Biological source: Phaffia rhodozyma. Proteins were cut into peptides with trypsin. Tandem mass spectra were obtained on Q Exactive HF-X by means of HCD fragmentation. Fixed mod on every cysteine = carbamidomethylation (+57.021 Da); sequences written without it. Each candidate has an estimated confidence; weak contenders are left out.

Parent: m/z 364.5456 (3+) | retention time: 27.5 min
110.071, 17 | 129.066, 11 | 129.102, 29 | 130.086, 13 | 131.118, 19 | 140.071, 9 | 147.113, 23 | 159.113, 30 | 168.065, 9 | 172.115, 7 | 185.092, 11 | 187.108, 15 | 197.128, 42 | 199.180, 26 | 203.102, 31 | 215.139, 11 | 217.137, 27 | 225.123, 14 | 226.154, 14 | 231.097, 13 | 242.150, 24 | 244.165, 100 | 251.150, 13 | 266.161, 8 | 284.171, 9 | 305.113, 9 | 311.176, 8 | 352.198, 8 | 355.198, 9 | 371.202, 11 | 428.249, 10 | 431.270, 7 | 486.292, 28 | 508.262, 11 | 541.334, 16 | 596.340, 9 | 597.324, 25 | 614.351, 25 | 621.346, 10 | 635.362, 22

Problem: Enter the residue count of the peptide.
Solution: Residues: 9.

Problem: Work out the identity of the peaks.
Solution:
immonium H: 110.071
y1-H2O: 129.102
y1-NH3: 130.086
y1: 147.113
a2: 203.102
b2: 231.097
y2-H2O: 266.161
y2: 284.171
y7²⁺: 431.270
y5: 635.362

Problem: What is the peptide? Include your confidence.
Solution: TELITHLHK
Confidence: confident

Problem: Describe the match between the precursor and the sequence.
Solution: The error is +1.4 ppm relative to the theoretical m/z of 364.5451.